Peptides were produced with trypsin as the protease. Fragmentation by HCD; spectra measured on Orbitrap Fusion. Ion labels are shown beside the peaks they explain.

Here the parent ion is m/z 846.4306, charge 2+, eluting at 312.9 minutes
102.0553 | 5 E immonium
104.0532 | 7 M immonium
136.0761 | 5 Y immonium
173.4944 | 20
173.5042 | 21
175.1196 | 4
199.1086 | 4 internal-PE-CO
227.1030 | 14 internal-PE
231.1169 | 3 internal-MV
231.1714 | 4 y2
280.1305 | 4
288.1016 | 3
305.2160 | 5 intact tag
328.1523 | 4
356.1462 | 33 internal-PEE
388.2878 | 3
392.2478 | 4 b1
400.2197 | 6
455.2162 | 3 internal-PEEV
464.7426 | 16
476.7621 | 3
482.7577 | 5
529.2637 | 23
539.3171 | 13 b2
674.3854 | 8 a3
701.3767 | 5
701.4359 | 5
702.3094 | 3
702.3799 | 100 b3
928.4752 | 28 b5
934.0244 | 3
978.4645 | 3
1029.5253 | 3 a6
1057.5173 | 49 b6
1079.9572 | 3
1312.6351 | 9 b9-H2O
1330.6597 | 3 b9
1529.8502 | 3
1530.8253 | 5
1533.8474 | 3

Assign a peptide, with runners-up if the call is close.
(tmtpro)-SFYPEEVSSMVL 0.99

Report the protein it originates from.
Heat shock cognate 71 kDa protein (Hspa8, P63017), residues 113 to 124.

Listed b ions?
b1, b2, b3, b5, b6 and b9.

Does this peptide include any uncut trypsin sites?
None present.

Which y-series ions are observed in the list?
y2.